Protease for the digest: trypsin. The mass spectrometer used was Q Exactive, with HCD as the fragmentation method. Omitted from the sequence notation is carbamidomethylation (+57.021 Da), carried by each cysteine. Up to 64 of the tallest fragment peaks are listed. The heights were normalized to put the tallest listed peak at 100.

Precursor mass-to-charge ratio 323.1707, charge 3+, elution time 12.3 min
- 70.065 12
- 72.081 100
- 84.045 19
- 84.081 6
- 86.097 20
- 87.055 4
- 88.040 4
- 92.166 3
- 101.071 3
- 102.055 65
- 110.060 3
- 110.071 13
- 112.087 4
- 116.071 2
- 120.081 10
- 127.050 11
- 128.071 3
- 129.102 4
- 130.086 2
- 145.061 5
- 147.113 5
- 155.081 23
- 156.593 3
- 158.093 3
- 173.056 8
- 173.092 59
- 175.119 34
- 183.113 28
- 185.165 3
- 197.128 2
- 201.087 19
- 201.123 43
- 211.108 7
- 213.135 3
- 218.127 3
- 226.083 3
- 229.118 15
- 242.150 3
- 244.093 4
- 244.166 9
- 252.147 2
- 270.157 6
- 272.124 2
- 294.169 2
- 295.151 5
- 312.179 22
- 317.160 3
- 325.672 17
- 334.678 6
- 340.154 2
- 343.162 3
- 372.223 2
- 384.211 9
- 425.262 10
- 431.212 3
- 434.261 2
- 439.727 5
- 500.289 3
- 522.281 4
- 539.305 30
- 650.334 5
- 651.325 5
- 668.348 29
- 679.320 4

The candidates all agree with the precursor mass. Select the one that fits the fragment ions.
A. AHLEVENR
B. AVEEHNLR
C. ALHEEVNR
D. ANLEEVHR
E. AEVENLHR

E.

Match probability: 99%
Fragment matches:
72.081: Imm-V
84.045: Imm-E-H2O
86.097: Imm-L/I
87.055: Imm-N
102.055: Imm-E
110.071: Imm-H
112.087: Imm-R-NH3
156.593: y2++
158.093: y1-NH3
173.092: a2
175.119: y1
201.087: b2
201.123: int(EV-CO)
211.108: int(EV-H2O)
213.135: y3++
226.083: int(EN-H2O)
229.118: int(EV)
244.093: int(EN)
270.157: y4++
294.169: y2-H2O
295.151: y2-NH3
312.179: y2
325.672: y5-H2O++
334.678: y5++
343.162: int(VEN)
384.211: y6++
425.262: y3
439.727: y7-H2O++
522.281: y4-NH3
539.305: y4
650.334: y5-H2O
651.325: y5-NH3
668.348: y5